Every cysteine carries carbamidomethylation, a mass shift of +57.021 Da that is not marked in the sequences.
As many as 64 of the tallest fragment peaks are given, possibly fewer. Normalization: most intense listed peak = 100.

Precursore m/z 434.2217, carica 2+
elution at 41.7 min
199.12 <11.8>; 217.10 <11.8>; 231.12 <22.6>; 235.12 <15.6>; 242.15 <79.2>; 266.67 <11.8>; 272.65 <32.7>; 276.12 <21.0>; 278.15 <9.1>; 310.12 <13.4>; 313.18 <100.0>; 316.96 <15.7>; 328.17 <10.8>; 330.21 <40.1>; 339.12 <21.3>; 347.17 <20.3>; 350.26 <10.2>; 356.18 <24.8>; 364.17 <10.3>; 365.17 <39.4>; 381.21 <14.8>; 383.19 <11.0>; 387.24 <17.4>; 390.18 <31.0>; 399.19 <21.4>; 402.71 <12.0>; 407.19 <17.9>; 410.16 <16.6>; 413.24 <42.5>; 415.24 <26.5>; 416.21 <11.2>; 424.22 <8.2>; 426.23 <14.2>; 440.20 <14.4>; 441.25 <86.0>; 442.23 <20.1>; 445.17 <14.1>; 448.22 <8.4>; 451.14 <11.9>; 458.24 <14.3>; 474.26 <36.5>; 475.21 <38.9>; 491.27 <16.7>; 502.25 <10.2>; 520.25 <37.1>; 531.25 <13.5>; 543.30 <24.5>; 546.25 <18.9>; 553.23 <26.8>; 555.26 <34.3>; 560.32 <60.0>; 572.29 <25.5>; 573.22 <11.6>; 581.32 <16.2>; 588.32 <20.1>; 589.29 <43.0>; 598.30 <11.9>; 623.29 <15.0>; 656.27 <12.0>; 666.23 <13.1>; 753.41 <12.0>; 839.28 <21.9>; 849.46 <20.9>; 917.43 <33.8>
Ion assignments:
- 555.26: y4
- 242.15: b2
- 313.18: b3
- 441.25: b4
- 588.32: b5
- 410.16: y3-NH3
- 424.22: b4-NH3
- 560.32: a5
- 328.17: internal QAQ
- 347.17: internal AQF
- 390.18: internal QFN
Hits: {"LQAQFNF": 0.70}
Measured neutral mass: 866.429 Da

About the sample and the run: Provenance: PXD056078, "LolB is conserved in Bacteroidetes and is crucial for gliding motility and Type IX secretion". Sample origin: Flavobacterium johnsoniae. Protein digestion was performed with trypsin. Instrument for these spectra: timsTOF Pro.